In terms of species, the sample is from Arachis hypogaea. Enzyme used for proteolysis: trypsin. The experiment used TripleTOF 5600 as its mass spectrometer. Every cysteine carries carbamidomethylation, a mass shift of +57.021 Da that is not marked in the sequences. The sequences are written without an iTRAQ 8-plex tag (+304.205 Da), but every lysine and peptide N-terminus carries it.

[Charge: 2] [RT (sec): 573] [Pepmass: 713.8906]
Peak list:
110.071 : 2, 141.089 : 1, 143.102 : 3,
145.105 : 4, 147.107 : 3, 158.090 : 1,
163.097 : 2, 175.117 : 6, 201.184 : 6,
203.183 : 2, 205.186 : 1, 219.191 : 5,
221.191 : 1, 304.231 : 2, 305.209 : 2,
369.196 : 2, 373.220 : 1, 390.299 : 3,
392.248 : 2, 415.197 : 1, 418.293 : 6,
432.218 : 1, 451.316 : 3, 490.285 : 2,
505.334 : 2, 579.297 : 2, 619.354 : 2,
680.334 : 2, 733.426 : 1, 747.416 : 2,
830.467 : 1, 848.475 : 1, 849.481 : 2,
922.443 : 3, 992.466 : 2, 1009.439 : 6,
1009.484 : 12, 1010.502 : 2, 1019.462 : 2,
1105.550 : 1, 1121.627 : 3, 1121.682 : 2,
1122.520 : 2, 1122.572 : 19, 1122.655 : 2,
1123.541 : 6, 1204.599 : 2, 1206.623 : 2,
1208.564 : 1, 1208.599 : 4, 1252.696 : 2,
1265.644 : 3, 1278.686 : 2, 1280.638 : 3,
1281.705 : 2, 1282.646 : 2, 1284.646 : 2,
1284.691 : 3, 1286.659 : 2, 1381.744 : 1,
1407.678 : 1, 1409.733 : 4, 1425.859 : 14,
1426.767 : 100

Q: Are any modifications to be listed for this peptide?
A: No.

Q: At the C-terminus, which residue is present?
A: Residue: arginine (R).

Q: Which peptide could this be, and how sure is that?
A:
1) LSNQTFQER (0.99)

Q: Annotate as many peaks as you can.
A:
y1 175.117
y3 432.218
y4 579.297
y5 680.334
y7 922.443
y8 1009.484
b1 418.293
b2 505.334
b4 747.416
b5 848.475
y1-NH3 158.090
y3-NH3 415.197
b5-H2O 830.467
a1 390.299

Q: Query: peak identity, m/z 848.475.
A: Assignment for m/z 848.475: b5, i.e. the first 5 residues (LSNQT), charge 1+.

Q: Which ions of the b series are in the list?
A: b1, b2, b4 and b5.

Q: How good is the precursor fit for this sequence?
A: Calc. m/z 713.8832, error +10.3 ppm.